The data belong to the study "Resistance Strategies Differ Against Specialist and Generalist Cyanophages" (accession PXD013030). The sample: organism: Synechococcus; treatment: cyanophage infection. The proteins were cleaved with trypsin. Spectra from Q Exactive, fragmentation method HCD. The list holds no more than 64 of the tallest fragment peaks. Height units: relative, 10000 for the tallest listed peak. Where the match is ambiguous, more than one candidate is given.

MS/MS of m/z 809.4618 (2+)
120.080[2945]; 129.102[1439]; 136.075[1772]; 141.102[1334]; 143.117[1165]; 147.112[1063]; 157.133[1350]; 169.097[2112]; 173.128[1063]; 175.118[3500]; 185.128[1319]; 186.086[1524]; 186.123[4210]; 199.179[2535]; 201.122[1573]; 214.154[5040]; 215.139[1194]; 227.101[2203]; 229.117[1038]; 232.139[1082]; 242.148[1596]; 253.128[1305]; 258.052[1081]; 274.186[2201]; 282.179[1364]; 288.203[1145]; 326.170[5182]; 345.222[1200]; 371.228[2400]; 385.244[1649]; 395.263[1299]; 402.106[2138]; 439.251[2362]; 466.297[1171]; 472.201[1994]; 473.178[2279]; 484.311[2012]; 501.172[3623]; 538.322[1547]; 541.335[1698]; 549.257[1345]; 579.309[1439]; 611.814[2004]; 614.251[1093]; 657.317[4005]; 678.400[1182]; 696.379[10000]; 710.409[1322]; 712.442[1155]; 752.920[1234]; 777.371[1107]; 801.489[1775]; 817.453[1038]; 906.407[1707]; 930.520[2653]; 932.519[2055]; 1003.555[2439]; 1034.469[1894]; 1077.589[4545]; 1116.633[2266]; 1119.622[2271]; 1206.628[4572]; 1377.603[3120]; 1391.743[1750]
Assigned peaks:
m/z 696.379: y11^2
m/z 1206.628: y10
m/z 1077.589: y9
m/z 175.118: y1
m/z 120.080: immonium F
m/z 930.520: y8
m/z 199.179: a2
m/z 801.489: y7
m/z 1391.743: y11
m/z 541.335: b4
m/z 395.263: b3-NH3
m/z 752.920: y12^2
m/z 288.203: y2
m/z 817.453: b6
Match: LIK[Carbamidomethyl]EFETELAVIR (90%)
PTMs: carbamidomethylation on K3
Elemental formula: C74H124N18O22
Precursor mass error: -2.9 ppm
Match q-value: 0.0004
Observed mass: 1616.909 Da
Order not shown by the fragments: T7-V11